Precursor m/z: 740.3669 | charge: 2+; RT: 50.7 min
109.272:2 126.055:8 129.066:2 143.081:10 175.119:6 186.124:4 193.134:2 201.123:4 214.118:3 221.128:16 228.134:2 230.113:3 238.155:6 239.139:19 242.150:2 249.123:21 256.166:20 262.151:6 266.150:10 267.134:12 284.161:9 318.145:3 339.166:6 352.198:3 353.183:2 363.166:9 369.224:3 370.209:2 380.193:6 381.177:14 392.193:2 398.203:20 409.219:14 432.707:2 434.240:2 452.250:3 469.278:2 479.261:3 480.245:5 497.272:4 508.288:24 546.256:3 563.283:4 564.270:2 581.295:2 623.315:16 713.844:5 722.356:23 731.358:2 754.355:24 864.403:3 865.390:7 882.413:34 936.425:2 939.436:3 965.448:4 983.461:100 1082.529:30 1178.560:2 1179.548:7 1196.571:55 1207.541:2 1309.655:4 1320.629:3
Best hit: (ac)-QLNVTQMDVFSR
Est. probability: 0.35
Could also be: n/a
Peak identities:
143.081  a1+
175.119  y1+
186.124  int. NV-CO
201.123  int. VT
214.118  int. NV
228.134  int. LN
230.113  int. TQ
256.166  a2+
262.151  y2+
266.150  b2-H2O+
267.134  b2-NH3+
284.161  b2+
370.209  a3+
380.193  b3-H2O+
381.177  b3-NH3+
392.193  y3-NH3+
398.203  b3+
409.219  y3+
432.707  y7-H2O++
469.278  a4+
479.261  b4-H2O+
480.245  b4-NH3+
497.272  b4+
508.288  y4+
581.295  b5-NH3+
623.315  y5+
731.358  prec-H2O++
754.355  y6+
864.403  y7-H2O+
865.390  y7-NH3+
882.413  y7+
965.448  y8-H2O+
983.461  y8+
1082.529  y9+
1178.560  y10-H2O+
1179.548  y10-NH3+
1196.571  y10+
1309.655  y11+

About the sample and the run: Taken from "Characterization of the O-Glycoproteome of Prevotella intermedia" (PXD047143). Sample from Prevotella intermedia ATCC 25611 = DSM 20706. The sample: strain: ATCC 25611. Digestion protease: trypsin. The instrument was Orbitrap Fusion Lumos, and the fragmentation method was HCD.